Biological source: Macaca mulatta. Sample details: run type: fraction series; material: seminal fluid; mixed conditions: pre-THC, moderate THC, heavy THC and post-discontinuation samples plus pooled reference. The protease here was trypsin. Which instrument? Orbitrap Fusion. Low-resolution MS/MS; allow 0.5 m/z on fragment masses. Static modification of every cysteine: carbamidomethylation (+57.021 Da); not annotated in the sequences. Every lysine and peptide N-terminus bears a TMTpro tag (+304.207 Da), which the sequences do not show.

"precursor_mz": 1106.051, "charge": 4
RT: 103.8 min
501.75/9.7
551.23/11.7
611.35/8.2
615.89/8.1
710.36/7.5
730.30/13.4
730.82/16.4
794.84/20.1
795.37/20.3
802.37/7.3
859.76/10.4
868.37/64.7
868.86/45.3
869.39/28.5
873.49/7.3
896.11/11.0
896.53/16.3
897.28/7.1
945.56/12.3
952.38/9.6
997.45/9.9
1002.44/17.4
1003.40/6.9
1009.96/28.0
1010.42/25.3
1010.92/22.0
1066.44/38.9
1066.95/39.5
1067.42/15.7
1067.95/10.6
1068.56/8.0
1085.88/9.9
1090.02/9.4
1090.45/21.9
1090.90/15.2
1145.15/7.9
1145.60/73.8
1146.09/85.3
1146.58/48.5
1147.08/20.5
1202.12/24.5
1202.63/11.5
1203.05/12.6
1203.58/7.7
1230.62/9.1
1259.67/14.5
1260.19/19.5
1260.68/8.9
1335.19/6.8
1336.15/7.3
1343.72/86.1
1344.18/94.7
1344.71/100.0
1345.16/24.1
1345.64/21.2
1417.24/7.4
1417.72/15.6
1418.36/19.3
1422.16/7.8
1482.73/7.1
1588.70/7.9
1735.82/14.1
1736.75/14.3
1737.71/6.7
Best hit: SHCLAEVENDEM(ox)PADLPSLAADYVESKDVCK, 0.99
PTMs: oxidation on M12
Formula: C170[13C]21H305N41[15N]6O65S3
Bond coverage: 13 of 30
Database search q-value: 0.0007
Precursor neutral mass: 4420.175 Da
Explained peaks: b6++ (501.75) | b7++ (551.23) | y2 (611.35) | b8++ (615.89) | y3 (710.36) | b10++ (730.82) | b11++ (794.84) | b4 (802.37) | b12++ or y9++ (868.37) | b5 (873.49) | b14++ (952.38) | b6 (1002.44) | b6 isotope (1003.40) | b15++ (1009.96) | b16++ (1066.95) | y15++ (1146.09) | y16++ (1202.12) | b8 (1230.62) | y17++ (1259.67) | y19++ or b22++ (1343.72) | y6 (1344.71) | y20++ (1417.72) | b11 (1588.70) | y9 or b12 (1735.82)